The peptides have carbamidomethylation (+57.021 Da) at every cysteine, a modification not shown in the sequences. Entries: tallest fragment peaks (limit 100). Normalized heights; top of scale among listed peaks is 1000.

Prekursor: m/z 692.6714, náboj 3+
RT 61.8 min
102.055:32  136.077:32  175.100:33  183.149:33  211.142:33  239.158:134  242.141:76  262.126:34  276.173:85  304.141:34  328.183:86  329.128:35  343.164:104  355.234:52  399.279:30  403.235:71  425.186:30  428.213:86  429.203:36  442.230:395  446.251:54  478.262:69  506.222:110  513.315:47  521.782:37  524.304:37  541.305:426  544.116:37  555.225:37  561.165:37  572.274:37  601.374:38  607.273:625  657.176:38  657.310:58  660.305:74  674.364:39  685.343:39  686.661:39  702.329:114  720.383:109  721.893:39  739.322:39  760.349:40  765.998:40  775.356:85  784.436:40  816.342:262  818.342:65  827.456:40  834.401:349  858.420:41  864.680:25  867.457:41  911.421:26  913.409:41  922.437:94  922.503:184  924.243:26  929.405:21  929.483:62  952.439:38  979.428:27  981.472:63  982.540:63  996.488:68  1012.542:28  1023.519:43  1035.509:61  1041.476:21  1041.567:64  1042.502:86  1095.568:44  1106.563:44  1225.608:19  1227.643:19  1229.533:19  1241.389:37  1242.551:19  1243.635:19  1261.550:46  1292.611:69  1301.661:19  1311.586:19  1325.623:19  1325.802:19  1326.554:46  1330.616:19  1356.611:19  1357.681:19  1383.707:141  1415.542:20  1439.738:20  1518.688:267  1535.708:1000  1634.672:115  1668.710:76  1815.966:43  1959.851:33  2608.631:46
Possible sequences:
  VDLNVPLDDNFNITDDTR [probable]
Modified residues: none; Molecular formula: C88H138N24O34; Matched intensity: 48%; Backbone bonds with an ion: 8 of 17; Residues the ladder does not order: V1-L3, P6-D9, N10-F11, N12-I13, T17-R18
Annotation: 276.173 y_2; 304.141 y_5(2+); 328.183 b_3; 343.164 int. DLN; 442.230 b_4; 506.222 y_4; 541.305 b_5; 607.273 y_5; 686.661 p-18(3+); 702.329 y_6-18; 834.401 y_7; 922.437 y_16-18(2+); 981.472 b_9; 1518.688 y_13-17; 1535.708 y_13

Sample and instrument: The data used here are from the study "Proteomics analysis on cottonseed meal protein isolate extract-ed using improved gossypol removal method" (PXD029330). Sample species: Gossypium hirsutum. Sample conditions: material: cottonseed meal protein isolate; treatment: gossypol removal (phosphoric acid in ethanol). Digestion enzyme: trypsin. Instrument | TripleTOF 6600.